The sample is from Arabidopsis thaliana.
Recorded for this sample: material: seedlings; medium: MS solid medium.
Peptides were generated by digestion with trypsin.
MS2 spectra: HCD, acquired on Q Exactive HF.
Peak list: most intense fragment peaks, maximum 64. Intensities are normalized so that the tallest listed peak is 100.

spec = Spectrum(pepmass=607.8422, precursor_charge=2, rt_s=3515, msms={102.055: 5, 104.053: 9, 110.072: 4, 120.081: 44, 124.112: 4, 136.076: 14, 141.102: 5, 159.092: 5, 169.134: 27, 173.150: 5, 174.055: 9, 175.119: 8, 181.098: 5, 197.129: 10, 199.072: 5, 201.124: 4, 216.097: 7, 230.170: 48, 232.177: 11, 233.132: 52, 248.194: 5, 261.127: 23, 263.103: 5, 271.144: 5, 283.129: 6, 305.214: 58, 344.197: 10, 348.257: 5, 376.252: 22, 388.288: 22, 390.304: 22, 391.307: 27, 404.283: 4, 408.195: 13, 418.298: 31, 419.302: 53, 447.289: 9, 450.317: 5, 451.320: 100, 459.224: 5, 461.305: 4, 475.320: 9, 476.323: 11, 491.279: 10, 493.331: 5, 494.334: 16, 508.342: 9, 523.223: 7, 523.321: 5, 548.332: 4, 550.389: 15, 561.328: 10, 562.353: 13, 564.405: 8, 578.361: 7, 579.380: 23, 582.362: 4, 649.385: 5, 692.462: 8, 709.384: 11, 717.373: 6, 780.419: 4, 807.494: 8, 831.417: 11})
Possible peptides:
1. M(ox)LFDIQK(tmtpro) [99%]
Chemical formula: C49[13C]7H92N10[15N]2O15S | Error: -0.2 ppm | Explained intensity: 41% | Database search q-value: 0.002 | Observed mass: 1213.670 Da
Marked peaks:
* 104.053 = imm(M)
* 120.081 = imm(F)
* 197.129 = b2-CH4SO+
* 233.132 = a2+
* 261.127 = b2+
* 305.214 = whole tag
* 344.197 = b3-CH4SO+
* 408.195 = b3+
* 451.320 = y1+
* 459.224 = b4-CH4SO+
* 523.223 = b4+
* 562.353 = y2-NH3+
* 579.380 = y2+
* 692.462 = y3+
* 807.494 = y4+